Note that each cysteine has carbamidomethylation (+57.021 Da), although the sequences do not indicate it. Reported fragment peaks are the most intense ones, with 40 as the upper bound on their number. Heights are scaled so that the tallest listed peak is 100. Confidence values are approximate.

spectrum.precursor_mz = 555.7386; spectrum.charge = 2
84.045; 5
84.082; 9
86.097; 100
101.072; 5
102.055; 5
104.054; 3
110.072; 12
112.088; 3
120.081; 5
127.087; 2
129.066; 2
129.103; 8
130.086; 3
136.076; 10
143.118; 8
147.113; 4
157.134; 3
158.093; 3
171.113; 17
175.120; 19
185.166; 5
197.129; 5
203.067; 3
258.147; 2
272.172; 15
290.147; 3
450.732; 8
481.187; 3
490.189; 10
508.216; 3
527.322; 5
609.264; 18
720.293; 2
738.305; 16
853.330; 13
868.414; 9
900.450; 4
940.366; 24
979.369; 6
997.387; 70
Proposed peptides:
- IGSDETW(diox)DR (prob. 90%)
PTMs: dioxidation on W7 | Chemical formula: C45H67N13O20 | Mass error: +0.1 ppm | Matched intensity: 73% | Backbone bonds with an ion: 8 of 8 | Measured neutral mass: 1109.463 Da
Fragment ions:
* 84.045 = imm E-H2O
* 86.097 = imm L/I
* 102.055 = imm E
* 112.088 = imm R-NH3
* 143.118 = a2
* 158.093 = y1-NH3
* 171.113 = b2
* 175.120 = y1
* 203.067 = int SD
* 258.147 = b3
* 290.147 = y2
* 490.189 = y8-H2O++
* 508.216 = y3
* 609.264 = y4
* 720.293 = y5-H2O
* 738.305 = y5
* 853.330 = y6
* 940.366 = y7
* 979.369 = y8-H2O
* 997.387 = y8

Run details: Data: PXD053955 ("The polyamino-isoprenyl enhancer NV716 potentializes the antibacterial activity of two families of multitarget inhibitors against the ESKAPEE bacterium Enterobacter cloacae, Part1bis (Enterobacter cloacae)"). The sample originates from Enterobacter cloacae. Recorded for this sample: strain: ATCC 23355; material: cell lysate; extract: streptavidin enrichment of click-labelled proteins. Proteins were digested with trypsin. The experiment used Q Exactive Plus as its mass spectrometer. Processing: isotope clusters collapsed and converted to charge 1; other peaks left as measured.